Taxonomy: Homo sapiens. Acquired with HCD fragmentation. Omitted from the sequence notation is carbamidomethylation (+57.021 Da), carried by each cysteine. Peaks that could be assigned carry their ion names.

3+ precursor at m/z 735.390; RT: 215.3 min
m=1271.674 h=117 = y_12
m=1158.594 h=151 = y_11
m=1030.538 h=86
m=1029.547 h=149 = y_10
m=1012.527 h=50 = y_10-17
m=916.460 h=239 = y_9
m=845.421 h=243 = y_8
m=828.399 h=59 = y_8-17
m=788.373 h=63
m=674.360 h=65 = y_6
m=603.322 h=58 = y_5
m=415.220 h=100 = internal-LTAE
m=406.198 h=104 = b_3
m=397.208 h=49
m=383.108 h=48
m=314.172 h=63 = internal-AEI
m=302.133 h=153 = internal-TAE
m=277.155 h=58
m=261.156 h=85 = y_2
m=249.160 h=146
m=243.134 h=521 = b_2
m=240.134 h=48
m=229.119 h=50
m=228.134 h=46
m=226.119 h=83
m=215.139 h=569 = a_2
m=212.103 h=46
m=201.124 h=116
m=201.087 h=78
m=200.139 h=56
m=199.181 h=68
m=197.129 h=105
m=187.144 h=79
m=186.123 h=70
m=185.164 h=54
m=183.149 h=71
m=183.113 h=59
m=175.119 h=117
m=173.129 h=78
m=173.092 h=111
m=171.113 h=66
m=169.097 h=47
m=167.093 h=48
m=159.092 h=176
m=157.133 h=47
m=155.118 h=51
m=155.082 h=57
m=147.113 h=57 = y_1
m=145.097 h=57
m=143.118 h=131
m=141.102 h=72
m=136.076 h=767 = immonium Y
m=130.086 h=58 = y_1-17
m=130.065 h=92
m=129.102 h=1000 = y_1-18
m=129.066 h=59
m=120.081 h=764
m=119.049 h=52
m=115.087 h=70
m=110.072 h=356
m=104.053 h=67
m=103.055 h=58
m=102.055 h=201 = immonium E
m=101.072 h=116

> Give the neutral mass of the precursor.
2203.148 Da, where the mass equals 3 times (m/z − 1.00728).

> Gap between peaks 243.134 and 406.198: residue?
The observed gap, 163.064, agrees with the residue mass of tyrosine (Y), 163.063.

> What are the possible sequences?
LEYLTAEILELAGNAARDNK (99%)

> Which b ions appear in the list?
b2 and b3.